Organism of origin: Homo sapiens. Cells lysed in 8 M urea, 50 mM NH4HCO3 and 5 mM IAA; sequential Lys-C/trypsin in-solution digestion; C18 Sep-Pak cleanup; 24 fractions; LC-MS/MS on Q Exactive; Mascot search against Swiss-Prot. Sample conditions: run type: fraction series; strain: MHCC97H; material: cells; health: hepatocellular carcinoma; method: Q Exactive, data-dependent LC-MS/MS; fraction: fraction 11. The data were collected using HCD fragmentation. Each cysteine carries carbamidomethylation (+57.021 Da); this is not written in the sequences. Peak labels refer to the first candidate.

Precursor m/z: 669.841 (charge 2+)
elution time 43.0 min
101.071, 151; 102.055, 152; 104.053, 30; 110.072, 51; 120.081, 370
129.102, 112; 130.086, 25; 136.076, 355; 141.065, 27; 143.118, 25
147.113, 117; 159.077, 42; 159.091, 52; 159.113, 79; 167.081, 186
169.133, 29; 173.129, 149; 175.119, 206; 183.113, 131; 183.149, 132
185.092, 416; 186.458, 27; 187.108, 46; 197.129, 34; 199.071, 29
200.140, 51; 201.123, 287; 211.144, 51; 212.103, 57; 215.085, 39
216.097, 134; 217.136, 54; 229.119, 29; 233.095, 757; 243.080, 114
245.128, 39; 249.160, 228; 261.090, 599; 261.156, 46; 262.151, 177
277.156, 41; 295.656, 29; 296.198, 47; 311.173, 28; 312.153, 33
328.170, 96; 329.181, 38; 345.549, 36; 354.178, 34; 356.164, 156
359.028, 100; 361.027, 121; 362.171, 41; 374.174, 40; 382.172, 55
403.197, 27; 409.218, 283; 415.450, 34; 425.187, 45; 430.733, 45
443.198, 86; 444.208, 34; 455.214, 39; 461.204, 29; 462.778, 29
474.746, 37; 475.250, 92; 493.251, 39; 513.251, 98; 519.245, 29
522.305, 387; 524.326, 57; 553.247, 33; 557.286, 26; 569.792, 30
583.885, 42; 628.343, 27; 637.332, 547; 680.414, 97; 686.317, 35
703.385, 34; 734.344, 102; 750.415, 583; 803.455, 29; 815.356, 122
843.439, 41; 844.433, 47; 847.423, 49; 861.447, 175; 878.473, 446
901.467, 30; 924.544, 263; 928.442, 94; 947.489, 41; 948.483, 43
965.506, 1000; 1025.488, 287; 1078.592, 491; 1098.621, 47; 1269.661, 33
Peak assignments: 175.12 -> y1+ +R | 262.15 -> y2+ +S | 409.22 -> y3+ +F | 522.31 -> y4+ +L | 637.33 -> y5+ +D | 750.42 -> y6+ +L | 878.47 -> y7+ +Q | 965.51 -> y8+ +S | 1078.59 -> y9+ +L | 261.09 -> b2+ +EM | 374.17 -> b3+ +L | 461.20 -> b4+ +S | 245.13 -> y2-NH3+ | 861.45 -> y7-NH3+ | 430.73 -> y7-H2O++ | 947.49 -> y8-H2O+ | 948.48 -> y8-NH3+ | 474.75 -> y8-NH3++ | 243.08 -> b2-H2O+ | 356.16 -> b3-H2O+ | 443.20 -> b4-H2O+ | 102.06 -> a1+ | 233.10 -> a2+ | 173.13 -> int. LS-CO | 183.11 -> int. LS-H2O | 201.12 -> int. LS | 216.10 -> int. SQ | 229.12 -> int. LD | 311.17 -> int. LSQ-H2O | 329.18 -> int. LSQ | 444.21 -> int. SQLD | 101.07 -> immonium Q | 104.05 -> immonium M | 120.08 -> immonium F
Interpretation: EMLSQLDLFSR
Conf.: 99%
Cleavages seen: 9 of 10 | Protein match: Immunoglobulin-binding protein 1 (IGBP1, P78318) | Protein's organism: Homo sapiens